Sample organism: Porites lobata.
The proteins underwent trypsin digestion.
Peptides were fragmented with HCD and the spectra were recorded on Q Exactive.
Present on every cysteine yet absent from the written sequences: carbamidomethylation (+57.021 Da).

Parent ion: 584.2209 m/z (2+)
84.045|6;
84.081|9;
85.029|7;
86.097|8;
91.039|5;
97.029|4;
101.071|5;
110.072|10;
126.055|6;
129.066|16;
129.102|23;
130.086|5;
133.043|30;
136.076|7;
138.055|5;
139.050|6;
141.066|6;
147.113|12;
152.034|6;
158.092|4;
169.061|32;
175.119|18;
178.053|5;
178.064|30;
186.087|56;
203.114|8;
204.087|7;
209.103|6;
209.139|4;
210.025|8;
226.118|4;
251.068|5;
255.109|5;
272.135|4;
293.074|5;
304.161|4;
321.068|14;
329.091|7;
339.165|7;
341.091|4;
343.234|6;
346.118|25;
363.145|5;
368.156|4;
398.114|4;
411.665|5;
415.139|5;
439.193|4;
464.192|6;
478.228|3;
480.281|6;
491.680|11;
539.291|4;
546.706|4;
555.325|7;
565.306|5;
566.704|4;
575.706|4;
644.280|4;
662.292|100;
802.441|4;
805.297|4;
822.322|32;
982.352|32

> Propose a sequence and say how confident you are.
GQCCPTCER [0.99]

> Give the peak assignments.
* 175.12 = y1
* 304.16 = y2
* 464.19 = y3
* 662.29 = y5
* 822.32 = y6
* 411.67 = y6^2
* 982.35 = y7
* 491.68 = y7^2
* 186.09 = b2
* 346.12 = b3
* 644.28 = y5-18
* 805.30 = y6-17
* 546.71 = y8-18^2
* 169.06 = b2-17
* 329.09 = b3-17
* 158.09 = a2
* 575.71 = precursor-17^2
* 293.07 = int CC-28
* 321.07 = int CC
* 84.05 = immonium E-18
* 101.07 = immonium Q
* 133.04 = immonium C(cam)

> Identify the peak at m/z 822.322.
The signal at m/z 822.322 corresponds to y6, namely the last 6 residues (CPTCER), charge 1+.

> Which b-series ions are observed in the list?
b2 and b3.

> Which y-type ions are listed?
y1, y2, y3, y5, y6 and y7.